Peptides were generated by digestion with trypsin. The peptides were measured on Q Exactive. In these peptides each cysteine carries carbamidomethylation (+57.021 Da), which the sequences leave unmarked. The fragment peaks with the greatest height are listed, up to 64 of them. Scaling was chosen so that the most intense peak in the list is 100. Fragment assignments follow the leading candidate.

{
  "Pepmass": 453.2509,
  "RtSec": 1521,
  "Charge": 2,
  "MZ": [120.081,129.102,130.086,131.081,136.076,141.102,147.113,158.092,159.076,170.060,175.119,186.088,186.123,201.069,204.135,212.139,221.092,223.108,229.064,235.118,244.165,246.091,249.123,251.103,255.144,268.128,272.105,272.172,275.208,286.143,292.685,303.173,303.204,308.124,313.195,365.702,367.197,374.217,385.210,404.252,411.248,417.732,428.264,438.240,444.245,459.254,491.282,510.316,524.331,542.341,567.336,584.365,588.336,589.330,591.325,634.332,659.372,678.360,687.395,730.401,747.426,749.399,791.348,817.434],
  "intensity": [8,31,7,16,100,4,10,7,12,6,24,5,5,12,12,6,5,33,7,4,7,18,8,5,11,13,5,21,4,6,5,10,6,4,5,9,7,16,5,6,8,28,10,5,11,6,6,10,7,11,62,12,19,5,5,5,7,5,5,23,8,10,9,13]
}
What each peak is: 175.119 -> y1, 272.172 -> y2, 584.365 -> y5, 292.685 -> y5++, 747.426 -> y6, 374.217 -> y6++, 417.732 -> y7++, 159.076 -> b2, 634.332 -> b6, 158.092 -> y1-NH3, 255.144 -> y2-NH3, 411.248 -> y3-NH3, 510.316 -> y4-NH3, 567.336 -> y5-NH3, 730.401 -> y6-NH3, 365.702 -> y6-NH3++, 817.434 -> y7-NH3, 131.081 -> a2, 444.245 -> precursor-H2O++, 221.092 -> internal YG, 223.108 -> internal SY-CO, 251.103 -> internal SY, 308.124 -> internal SYG, 136.076 -> imm(Y)
Candidates, best first:
1. ASYGVRPR (very high)
Calculated mass: 904.4879 Da
Intensity explained: 58%
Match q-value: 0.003
Specificity: one end was not made by the enzyme